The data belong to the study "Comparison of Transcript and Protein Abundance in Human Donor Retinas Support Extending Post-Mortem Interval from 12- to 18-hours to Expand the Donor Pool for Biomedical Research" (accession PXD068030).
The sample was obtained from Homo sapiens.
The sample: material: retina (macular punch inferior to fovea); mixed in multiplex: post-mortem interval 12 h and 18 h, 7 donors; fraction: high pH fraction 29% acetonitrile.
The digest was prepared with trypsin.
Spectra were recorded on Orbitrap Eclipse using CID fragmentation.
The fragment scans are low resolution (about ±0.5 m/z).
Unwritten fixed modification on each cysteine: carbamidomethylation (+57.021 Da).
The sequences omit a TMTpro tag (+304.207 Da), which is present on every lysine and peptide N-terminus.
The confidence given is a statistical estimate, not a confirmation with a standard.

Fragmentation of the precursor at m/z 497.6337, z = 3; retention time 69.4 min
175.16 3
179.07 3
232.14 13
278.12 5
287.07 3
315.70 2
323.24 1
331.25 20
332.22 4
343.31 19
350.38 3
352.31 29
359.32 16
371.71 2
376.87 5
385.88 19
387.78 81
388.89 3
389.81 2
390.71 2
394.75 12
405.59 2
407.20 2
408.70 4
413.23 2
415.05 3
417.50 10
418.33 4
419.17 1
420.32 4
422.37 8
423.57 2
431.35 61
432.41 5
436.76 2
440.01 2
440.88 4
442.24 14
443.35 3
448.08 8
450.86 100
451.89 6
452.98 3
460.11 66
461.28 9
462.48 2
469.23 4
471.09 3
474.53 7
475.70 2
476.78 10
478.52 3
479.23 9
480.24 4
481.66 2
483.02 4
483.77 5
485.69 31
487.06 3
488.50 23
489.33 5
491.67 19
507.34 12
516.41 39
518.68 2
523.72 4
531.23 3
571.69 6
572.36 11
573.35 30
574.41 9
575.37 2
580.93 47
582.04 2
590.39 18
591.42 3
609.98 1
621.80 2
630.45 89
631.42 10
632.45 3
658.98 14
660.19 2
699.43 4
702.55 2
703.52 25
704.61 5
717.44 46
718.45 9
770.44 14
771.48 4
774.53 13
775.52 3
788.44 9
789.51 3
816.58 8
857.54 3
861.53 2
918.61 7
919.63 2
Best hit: IATLASGLEVGR, firm, 99%
Calculated mass: 1489.8789 Da
Share of listed intensity explained: 64%
Measured neutral mass: 1489.879 Da
Order not fixed by the main ion series: I1-T3
Matched peaks: {"175.16": "y1", "232.14": "y2", "331.25": "y3", "573.35": "y5", "717.44": "y7", "359.32": "y7^2", "788.44": "y8", "394.75": "y8^2", "590.39": "b3", "703.52": "b4", "774.53": "b5", "861.53": "b6", "431.35": "b6^2", "918.61": "b7", "516.41": "b8^2", "580.93": "b9^2", "658.98": "b11^2", "770.44": "y8-H2O", "385.88": "y8-H2O^2", "422.37": "b6-H2O^2", "450.86": "b7-H2O^2", "507.34": "b8-H2O^2", "442.24": "y4-H2O or y9-H2O^2", "460.11": "b7^2 or y4", "630.45": "b10^2 or y6", "491.67": "p-H2O^3", "574.41": "y5 13C", "591.42": "b3 13C", "704.61": "b4 13C", "718.45": "y7 13C", "775.52": "b5 13C", "789.51": "y8 13C", "919.63": "b7 13C"}